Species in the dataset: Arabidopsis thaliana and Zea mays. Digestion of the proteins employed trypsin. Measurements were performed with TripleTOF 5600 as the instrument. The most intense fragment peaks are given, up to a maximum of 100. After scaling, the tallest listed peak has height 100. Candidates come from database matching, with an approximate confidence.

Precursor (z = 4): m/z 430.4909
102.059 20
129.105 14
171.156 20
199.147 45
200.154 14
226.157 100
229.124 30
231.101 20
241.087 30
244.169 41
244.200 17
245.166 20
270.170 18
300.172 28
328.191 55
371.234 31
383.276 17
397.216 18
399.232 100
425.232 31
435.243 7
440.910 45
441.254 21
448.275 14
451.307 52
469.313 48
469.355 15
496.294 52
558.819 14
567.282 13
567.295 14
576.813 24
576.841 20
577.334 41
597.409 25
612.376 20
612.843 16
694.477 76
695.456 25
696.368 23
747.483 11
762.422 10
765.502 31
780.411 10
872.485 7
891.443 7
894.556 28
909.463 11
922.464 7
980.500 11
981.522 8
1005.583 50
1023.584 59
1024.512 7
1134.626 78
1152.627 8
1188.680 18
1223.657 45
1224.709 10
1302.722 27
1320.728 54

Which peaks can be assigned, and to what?
102.059 imm E; 129.105 y1-H2O+; 171.156 a2+; 199.147 b2+; 200.154 b2+ 13C; 226.157 y2-H2O+; 229.124 int(VE); 244.169 y2+; 328.191 b3+; 371.234 a4+; 397.216 int(VEAP); 399.232 b4+; 440.910 y12+++; 451.307 y4-H2O+; 469.313 y4+; 496.294 b5+; 567.295 b6+; 576.813 y10++; 597.409 y5+; 694.477 y6+; 696.368 b7+; 765.502 y7+; 894.556 y8+; 1005.583 y9-H2O+; 1023.584 y9+; 1134.626 y10-H2O+; 1152.627 y10+; 1223.657 y11+; 1302.722 y12-H2O+; 1320.728 y12+

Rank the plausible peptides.
VVEAPAEEEAPKPKPK (very high, 99%)

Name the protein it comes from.
Elongation factor gamma1 (ZEAMMB73_Zm00001d036959, A0A1D6LSP2, Zea mays), residues 243 to 258; number of other genes with the same peptide: 4.